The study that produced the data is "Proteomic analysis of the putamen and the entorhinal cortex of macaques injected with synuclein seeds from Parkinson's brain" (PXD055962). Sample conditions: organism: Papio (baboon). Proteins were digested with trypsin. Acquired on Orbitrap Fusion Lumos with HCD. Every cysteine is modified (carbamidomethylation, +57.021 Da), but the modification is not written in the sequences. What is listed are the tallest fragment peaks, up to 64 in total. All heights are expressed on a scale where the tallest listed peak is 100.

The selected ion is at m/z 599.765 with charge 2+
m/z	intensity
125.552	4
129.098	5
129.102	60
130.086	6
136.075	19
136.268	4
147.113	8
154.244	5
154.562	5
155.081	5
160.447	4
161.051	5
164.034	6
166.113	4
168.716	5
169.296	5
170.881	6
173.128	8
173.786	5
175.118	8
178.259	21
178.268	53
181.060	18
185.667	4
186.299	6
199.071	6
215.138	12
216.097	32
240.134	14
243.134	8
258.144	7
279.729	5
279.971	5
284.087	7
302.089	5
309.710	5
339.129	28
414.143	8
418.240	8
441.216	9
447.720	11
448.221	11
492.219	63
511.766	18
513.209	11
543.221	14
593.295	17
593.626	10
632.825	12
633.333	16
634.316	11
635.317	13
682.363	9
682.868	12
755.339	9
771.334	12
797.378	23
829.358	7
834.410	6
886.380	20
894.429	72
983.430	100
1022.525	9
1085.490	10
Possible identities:
  SQPGLCN(deam)MYK	98%
Elemental formula: C50H79N13O17S2
Calculated mass: 1197.5158 Da
Matched intensity: 37%
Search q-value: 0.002
Neutral mass: 1197.515 Da
Assignments: y1-18 129.102 | y1-17 130.086 | Imm-Y 136.075 | y1 147.113 | b2-17 199.071 | b2 216.097 | y3 441.216 | y8^2 492.219 | int PGLCN(deam) 543.221 | y6 829.358 | y7 886.380 | y8 983.430